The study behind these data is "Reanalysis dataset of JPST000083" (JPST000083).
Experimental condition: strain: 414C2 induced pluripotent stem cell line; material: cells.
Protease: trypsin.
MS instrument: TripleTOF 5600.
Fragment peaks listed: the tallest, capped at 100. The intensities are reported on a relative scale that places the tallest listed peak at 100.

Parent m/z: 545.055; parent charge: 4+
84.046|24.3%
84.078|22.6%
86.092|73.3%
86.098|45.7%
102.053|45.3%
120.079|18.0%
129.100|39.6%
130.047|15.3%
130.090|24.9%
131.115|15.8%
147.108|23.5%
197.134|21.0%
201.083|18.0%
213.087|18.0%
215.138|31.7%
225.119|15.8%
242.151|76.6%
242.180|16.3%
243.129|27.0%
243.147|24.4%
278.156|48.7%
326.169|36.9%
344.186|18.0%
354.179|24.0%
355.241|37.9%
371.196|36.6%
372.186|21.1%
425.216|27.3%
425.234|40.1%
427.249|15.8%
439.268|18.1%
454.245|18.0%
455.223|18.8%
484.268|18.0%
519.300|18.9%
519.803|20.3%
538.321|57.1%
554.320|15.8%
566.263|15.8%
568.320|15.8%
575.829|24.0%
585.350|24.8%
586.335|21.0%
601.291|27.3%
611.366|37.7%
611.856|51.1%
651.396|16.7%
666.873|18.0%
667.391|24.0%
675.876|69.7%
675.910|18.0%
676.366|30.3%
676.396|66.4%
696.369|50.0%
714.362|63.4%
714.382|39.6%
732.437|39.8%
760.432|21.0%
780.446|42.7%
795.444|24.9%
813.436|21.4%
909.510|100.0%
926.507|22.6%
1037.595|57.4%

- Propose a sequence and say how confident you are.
  #1 LQLETEIEALKEELLFMK | 0.99

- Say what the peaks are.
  {"84.046": "imm(E-H2O)", "86.098": "imm(L/I)", "120.079": "imm(F)", "225.119": "b2-NH3", "242.151": "b2", "278.156": "y2", "344.186": "LET internal", "355.241": "b3", "371.196": "QLE internal", "425.216": "y3", "484.268": "b4", "519.300": "y8^2+", "519.803": "y8^2+ 13C", "575.829": "y9^2+", "651.396": "y5", "666.873": "y11-H2O^2+", "675.876": "y11^2+", "696.369": "b6-H2O", "714.362": "b6", "780.446": "y6", "1037.595": "y8"}

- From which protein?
  Keratin, type I cytoskeletal 18 (KRT18, P05783), residues 197 to 214.

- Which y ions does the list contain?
  y2, y3, y5, y6, y8, y9 and y11.

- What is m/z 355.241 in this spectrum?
  Peak at m/z 355.241, assigned b3: the first 3 residues (LQL), charge 1+.